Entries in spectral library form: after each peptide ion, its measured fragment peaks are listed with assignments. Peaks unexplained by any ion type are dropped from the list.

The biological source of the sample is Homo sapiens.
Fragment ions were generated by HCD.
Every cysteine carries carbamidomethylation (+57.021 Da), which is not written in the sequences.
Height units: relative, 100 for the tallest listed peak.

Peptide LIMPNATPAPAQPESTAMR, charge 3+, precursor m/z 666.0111
141.1033	6	internal-PA-CO
169.0986	11	internal-PA
175.1206	4	y1
199.1096	4	internal-TP
199.1820	10	a2
212.1046	4	internal-PN
227.1048	4	internal-PE
227.1772	15	b2
283.1423	7	y5++
297.1583	27	internal-PAQ
306.1615	2	y2
337.1890	2	internal-PAPA
358.2185	2	b3
377.2018	2	y3
384.1913	8	internal-PNAT
387.1878	2	y7-H2O++
396.1920	23	y7++
414.1848	1	internal-MPNA
451.2173	9	y8-H2O++
460.2234	1	y8++
465.2482	4	internal-PAPAQ
478.2472	3	y4
535.2614	2	y10-H2O++
535.7562	6	y10-NH3++
544.2678	7	y10++
552.2815	8	internal-PNATPA
565.2811	19	y5
628.3147	3	y12++
640.3541	5	b6
676.3170	1	y6-H2O
678.8383	1	y13++
694.3222	9	y6
723.3920	5	b7-H2O
741.4042	7	b7
773.3651	2	y7-H2O
774.3569	2	y7-NH3
791.3781	100	y7
891.4825	3	b9-H2O
901.4229	1	y8-H2O
902.4088	5	y8-NH3
909.4937	15	b9
919.4387	7	y8
973.4424	1	y9-NH3
990.4731	5	y9
1070.5021	1	y10-NH3
1077.5859	2	b11
1087.5310	9	y10
1205.6504	1	b12
1255.6210	7	y12
Conf.: 0.99

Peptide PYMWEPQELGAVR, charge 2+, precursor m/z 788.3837
175.1191	4	y1
233.1284	24	a2
261.1235	44	b2
274.1882	1	y2
290.1324	1	internal-MW-CO
316.1281	2	internal-WE
318.1280	4	internal-MW
392.1639	31	b3
402.2462	6	y4
435.2458	2	y8++
447.1700	5	internal-MWE
515.3298	6	y5
550.2495	7	a4
578.2432	11	b4
644.3714	2	y6
658.3296	3	y11++
658.8275	3	y11++ M+1
679.2924	6	a5
689.2703	2	b5-H2O
707.2852	37	b5
739.8580	1	y12++
772.4309	2	y7
779.3803	5	p-H2O++
779.8761	5	p-NH3++
869.4837	100	y8
980.5217	4	y9-H2O
998.5273	28	y9
1061.4478	1	b8
1174.5203	2	b9
1175.5260	3	b9 M+1
1184.6079	30	y10
1315.6479	25	y11
1401.6567	1	b12
1478.7202	1	y12
Conf.: 0.99

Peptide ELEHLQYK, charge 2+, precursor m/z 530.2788
110.0720	74	imm H
129.1029	97	y1-H2O
130.0867	46	y1-NH3
136.0761	51	imm Y
147.1130	80	y1
215.1398	98	a2
242.1500	11	internal-LQ
243.1345	16	b2
249.0968	12	internal-EH-H2O
267.1107	16	internal-EH
310.1781	70	y2
344.6928	42	y5++
379.2087	11	internal-HLQ
380.1933	11	internal-LEH
420.2255	52	y3-H2O
421.2102	21	y3-NH3
438.2379	15	y3
491.2262	100	b4-H2O
521.2723	48	p-H2O++
551.3229	59	y4
604.3121	43	b5-H2O
688.3794	56	y5
732.3671	45	b6-H2O
733.3615	19	b6-NH3
817.4196	15	y6
Conf.: 0.99

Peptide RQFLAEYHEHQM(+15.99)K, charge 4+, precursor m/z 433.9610
110.0716	26	imm H
120.0810	45	imm F
129.1023	28	y1-H2O
130.0853	11	y1-NH3
136.0755	26	imm Y
147.1116	14	y1
173.0909	4	internal-AE-CO
201.0863	5	internal-AE
230.1479	3	y2-CH4SO
257.1694	3	a2
267.1087	3	internal-HE
268.1392	3	b2-NH3
285.1667	43	b2
294.1473	4	y2
301.1269	4	internal-YH
358.2057	3	y3-CH4SO
381.1853	6	y6-CH4SO++
404.2408	54	a3
413.1855	6	y6++
432.2358	100	b3
462.7160	11	y7-CH4SO++
494.7190	24	y7++
545.3243	18	b4
550.2285	6	y8-H2O++
559.2371	13	y8++
562.7603	27	y9-CH4SO++
585.7437	3	y9-H2O++
594.7601	36	y9++
688.2997	6	y5
Conf.: 0.99

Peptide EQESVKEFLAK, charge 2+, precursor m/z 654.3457
120.0808	14	imm F
129.1022	28	y1-H2O
130.0861	13	y1-NH3
147.1127	29	y1
200.1393	7	y2-H2O
217.0812	1	internal-ES
218.1496	27	y2
240.0978	35	b2-H2O
241.0812	8	b2-NH3
249.1236	10	internal-EF-CO
258.1075	14	b2
277.1184	8	internal-EF
331.2356	9	y3
369.1411	9	b3-H2O
387.1524	3	b3
456.1740	9	b4-H2O
461.2794	2	y8++
474.1820	3	b4
478.3063	11	y4
516.7915	6	y9-H2O++
518.3000	9	internal-KEFL
525.7943	6	y9++
555.2416	3	b5-H2O
580.8201	6	y10-H2O++
581.3177	13	y10-NH3++
589.3318	11	y5-H2O
589.8244	7	y10++
590.3237	11	y5-NH3
607.3461	11	y5
645.3411	100	p-H2O++
718.4160	2	y6-NH3
735.4360	23	y6
812.3767	3	b7-H2O
834.5067	7	y7
904.4973	2	y8-NH3
921.5413	23	y8
959.4518	8	b8-H2O
977.4626	3	b8
1032.5702	3	y9-H2O
1050.5792	25	y9
1161.5872	3	b10
Conf.: 0.99